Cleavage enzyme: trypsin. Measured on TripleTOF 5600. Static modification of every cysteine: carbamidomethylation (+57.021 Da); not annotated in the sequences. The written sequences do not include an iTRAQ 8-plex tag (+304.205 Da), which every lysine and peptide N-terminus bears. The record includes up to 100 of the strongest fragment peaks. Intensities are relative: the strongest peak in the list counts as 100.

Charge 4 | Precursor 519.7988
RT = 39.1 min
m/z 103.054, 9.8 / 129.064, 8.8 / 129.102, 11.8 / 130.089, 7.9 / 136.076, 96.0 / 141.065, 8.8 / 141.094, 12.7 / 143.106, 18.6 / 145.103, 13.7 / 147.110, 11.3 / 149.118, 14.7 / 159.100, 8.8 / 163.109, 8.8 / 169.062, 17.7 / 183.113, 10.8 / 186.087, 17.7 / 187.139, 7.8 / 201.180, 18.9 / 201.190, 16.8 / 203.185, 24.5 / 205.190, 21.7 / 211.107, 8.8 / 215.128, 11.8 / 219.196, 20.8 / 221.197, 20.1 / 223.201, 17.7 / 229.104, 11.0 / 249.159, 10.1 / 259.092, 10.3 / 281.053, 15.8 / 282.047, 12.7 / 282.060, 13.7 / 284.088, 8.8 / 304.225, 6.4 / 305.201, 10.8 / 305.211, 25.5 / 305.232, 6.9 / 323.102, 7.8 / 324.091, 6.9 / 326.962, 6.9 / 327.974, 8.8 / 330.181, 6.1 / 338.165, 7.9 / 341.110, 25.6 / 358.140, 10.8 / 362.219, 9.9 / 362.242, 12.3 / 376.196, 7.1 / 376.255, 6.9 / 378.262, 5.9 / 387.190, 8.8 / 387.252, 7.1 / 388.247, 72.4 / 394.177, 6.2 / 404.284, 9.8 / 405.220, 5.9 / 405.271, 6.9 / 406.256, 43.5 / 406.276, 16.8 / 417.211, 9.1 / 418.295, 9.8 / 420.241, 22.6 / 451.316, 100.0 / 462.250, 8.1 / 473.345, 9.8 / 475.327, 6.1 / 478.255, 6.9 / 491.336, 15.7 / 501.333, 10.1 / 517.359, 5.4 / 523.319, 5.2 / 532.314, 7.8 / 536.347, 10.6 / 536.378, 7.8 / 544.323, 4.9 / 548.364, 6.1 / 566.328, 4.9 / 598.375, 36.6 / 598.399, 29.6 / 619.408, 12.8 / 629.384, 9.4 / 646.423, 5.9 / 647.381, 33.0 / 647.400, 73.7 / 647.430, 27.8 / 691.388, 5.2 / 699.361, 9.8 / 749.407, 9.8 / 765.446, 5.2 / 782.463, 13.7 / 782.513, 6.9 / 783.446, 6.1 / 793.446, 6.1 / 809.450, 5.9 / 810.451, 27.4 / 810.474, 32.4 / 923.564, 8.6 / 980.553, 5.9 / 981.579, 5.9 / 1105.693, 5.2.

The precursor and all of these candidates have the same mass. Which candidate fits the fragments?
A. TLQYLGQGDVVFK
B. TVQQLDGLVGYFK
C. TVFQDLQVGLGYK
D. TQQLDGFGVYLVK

Option: A; peptide: TLQYLGQGDVVFK. How many b and y ions match? 6 for A, 3 for B, 2 for C and 2 for D.

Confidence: 99%
Assigned peaks: 136.076: immonium Y, 305.211: whole tag, 378.262: a1, 406.256: b1, 451.316: y1, 501.333: b2-H2O, 619.408: a3, 629.384: b3-H2O, 647.400: b3, 782.463: a4, 793.446: b4-NH3, 810.474: b4, 923.564: b5, 980.553: b6